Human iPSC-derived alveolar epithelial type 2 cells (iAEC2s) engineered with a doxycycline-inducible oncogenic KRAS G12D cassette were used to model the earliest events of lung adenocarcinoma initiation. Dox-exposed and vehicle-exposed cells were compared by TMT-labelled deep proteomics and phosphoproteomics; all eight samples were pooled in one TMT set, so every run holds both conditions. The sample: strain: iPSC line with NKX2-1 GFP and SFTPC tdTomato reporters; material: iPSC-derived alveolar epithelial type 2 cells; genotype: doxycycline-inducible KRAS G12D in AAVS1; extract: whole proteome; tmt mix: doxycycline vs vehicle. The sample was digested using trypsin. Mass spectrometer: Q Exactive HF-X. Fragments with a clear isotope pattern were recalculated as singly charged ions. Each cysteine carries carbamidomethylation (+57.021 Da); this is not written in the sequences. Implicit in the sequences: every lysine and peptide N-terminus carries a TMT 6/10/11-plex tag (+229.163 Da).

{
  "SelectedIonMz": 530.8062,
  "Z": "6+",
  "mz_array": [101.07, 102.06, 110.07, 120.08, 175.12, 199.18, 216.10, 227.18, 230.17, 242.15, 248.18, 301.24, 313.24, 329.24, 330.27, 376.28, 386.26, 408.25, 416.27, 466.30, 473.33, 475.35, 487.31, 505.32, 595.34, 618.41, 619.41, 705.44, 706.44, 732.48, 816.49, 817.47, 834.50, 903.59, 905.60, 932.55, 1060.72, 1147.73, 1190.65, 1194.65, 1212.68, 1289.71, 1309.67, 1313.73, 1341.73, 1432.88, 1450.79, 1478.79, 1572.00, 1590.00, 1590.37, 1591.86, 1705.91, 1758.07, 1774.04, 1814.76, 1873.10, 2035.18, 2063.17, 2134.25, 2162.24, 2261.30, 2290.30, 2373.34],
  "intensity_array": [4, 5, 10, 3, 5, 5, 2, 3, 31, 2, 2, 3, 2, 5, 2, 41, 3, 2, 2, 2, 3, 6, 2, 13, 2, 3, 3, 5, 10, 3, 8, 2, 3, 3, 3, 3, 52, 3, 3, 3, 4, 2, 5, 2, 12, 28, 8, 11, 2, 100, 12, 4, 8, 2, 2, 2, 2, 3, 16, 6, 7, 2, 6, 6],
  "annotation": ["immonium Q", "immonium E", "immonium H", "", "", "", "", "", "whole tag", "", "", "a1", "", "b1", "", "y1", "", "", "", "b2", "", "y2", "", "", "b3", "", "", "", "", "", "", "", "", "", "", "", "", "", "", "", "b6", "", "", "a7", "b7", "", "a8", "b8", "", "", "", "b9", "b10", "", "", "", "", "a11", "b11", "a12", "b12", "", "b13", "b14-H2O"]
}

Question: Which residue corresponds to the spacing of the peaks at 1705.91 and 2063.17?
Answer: The gap is 357.26, which matches lysine (K) with a TMT 6/10/11-plex tag, residue mass 357.26.

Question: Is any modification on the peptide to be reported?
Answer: Modifications to report: none.

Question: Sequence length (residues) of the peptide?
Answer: Length: 19 residues.

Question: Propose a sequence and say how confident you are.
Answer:
#1 VHEMEKEHLNKVQTANEVK (near certain, 99%)